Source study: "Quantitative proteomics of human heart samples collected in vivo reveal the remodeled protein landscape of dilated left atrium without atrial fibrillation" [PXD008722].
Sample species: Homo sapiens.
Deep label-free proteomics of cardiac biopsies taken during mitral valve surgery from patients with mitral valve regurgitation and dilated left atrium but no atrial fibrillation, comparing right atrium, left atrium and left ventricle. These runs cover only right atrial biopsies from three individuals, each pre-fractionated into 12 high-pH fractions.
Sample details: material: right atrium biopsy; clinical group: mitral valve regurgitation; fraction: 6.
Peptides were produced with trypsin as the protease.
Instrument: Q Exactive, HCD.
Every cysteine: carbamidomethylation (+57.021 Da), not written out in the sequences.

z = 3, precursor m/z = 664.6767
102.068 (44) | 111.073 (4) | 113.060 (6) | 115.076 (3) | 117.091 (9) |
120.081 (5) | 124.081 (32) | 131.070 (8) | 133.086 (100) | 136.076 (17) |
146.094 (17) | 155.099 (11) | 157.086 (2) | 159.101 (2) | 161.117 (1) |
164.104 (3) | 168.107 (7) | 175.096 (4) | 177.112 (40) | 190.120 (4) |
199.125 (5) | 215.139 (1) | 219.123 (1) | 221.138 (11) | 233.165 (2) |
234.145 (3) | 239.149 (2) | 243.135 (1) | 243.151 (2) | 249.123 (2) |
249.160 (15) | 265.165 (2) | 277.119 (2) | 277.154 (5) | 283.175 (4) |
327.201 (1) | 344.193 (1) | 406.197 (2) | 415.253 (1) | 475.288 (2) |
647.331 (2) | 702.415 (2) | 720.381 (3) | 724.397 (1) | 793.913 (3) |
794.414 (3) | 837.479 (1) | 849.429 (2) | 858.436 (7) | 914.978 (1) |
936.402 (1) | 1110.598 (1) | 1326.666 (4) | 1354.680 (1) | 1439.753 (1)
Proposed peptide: not identified
Observed mass: 1991.008 Da